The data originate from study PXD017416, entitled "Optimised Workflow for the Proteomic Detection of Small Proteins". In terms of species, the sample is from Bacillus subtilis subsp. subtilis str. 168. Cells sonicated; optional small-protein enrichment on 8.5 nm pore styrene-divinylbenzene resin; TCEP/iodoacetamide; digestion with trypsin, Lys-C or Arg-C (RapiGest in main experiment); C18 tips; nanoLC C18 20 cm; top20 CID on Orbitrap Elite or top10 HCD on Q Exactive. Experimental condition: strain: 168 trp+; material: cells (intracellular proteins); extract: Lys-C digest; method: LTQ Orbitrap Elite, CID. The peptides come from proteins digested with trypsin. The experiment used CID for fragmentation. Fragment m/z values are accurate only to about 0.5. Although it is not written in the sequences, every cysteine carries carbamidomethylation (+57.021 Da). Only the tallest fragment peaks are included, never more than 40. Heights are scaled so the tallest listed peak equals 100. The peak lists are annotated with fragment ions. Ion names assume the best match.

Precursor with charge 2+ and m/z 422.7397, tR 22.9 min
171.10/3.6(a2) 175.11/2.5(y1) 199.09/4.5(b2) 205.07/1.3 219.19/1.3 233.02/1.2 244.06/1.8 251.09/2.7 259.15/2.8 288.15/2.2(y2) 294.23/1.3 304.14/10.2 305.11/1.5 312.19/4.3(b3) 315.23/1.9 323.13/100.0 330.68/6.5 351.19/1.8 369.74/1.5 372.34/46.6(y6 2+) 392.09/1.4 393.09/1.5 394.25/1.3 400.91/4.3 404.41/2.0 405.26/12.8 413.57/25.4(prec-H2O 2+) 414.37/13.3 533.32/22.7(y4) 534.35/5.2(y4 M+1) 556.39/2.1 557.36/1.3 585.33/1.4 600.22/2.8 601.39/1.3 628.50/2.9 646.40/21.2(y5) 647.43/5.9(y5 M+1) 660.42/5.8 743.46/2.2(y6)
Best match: TPINMIR
Confidence in the match: 98%
Modified residues: none
Molecular formula: C36H65N11O10S
Calculated monoisotopic mass: 843.4637 Da
Error: +1.4 ppm
Matched intensity: 43%
Cleavages seen: 5 of 6
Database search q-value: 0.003
Source protein: Small ribosomal subunit protein uS5 (rpsE, P21467)
Residues: 132-138
Observed mass: 843.465 Da
Termini: one end was not made by the enzyme
Order taken from the database: N4-M5